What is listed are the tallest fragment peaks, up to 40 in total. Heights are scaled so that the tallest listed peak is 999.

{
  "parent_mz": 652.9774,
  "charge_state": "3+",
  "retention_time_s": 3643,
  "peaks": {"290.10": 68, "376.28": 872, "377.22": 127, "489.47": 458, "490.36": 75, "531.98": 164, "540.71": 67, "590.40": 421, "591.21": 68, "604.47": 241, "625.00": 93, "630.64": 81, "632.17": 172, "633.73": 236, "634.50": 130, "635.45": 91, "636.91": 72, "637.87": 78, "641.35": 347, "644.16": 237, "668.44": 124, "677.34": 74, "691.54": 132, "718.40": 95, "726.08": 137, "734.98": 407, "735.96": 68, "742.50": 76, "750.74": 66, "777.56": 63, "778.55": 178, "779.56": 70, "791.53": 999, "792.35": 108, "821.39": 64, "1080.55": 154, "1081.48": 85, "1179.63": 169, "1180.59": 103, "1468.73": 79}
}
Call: NQGPC(cam)YDSSAVSSDIK(tmt) (0.90)
Mods: carbamidomethylation on C5 and a TMT 6/10/11-plex tag on K16; Chemical formula: C78[13C]4H130N21[15N]O31S; Share of listed intensity explained: 74%; Bonds covered: 6 of 15; Order not fixed by the main ion series: N1-A10
Peak annotations: 791.53 [b15²⁺]; 376.28 [y1]; 489.47 [y2]; 590.40 [b11²⁺]; 734.98 [b14²⁺]; 604.47 [y3]; 633.73 [b12²⁺]; 778.55 [y5]; 1179.63 [b11]; 531.98 [b10-H2O²⁺]; 1080.55 [b10]; 726.08 [b14-H2O²⁺]; 691.54 [y4]; 377.22 [y1 M+1]; 668.44 [b13-H2O²⁺]; 1180.59 [b11 M+1]; 625.00 [b12-H2O²⁺]; 1081.48 [b10 M+1]; 1468.73 [b14]; 490.36 [y2 M+1]; 677.34 [b13²⁺]; 779.56 [y5 M+1]; 540.71 [b10²⁺]

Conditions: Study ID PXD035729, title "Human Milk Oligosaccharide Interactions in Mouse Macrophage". Sample from Mus musculus. Experimental condition: strain: RAW 264.7; material: macrophage cells; extract: streptavidin enrichment of probe-crosslinked proteins. Proteolysis was carried out with trypsin. Dissociation method: CID. Fragment masses are of low resolution, good to about 0.5 m/z.